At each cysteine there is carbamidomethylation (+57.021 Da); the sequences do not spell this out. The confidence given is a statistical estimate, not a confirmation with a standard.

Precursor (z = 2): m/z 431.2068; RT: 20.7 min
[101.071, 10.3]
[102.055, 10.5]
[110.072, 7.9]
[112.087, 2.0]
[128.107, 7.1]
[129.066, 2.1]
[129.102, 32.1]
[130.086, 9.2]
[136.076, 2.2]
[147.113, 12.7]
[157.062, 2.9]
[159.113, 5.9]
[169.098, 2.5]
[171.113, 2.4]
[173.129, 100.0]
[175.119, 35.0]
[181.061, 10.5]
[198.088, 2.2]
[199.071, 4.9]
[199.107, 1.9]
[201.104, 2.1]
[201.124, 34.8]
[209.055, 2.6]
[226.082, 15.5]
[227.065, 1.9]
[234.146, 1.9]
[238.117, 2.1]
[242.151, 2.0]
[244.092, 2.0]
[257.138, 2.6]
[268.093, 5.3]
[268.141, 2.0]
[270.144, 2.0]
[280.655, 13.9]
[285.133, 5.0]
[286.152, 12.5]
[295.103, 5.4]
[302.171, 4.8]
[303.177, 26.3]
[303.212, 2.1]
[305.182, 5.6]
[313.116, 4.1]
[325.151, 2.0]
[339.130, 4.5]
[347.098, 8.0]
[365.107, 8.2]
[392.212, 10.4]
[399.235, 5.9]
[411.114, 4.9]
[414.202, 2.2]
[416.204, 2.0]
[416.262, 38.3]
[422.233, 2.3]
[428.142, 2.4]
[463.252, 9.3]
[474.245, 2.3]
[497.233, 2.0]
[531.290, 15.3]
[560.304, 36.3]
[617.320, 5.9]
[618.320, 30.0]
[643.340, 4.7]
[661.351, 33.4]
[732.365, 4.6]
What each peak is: y1 = 175.119, y2 = 303.177, y3 = 416.262, y4 = 531.290, y5 = 618.320, y6 = 732.365, b2 = 244.092, y2-NH3 = 286.152, y3-NH3 = 399.235, b2-H2O = 226.082, b2-NH3 = 227.065, b3-H2O = 313.116, b4-H2O = 428.142, a1 = 102.055, Imm-Q = 101.071, Imm-R-NH3 = 112.087
Peptide: ENSDLQR
Confidence: 99%
PTMs: none | Elemental formula: C33H56N12O15 | Precursor mass error: +0.3 ppm | Matched intensity: 33% | Backbone bonds with an ion: 6 of 6 | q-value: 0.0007 | Protein's organism: Homo sapiens | Neutral mass: 860.399 Da
Apparently also in the isolation window: TVTPASSAK, charge 2, m/z 431.24; its peaks: y1 = 147.113, b2 = 201.124, b3 = 302.171, y3 = 305.182, y4 = 392.212, y5 = 463.252, y6 = 560.304, y7 = 661.351

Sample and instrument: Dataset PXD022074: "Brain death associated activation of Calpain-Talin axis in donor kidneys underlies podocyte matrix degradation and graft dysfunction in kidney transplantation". Derived from Homo sapiens. Conditions of this sample: run type: fraction series; material: kidney cortex biopsy, pooled; fraction: gel slice 12. Peptides were produced with trypsin as the protease. Instrument of acquisition: Q Exactive HF.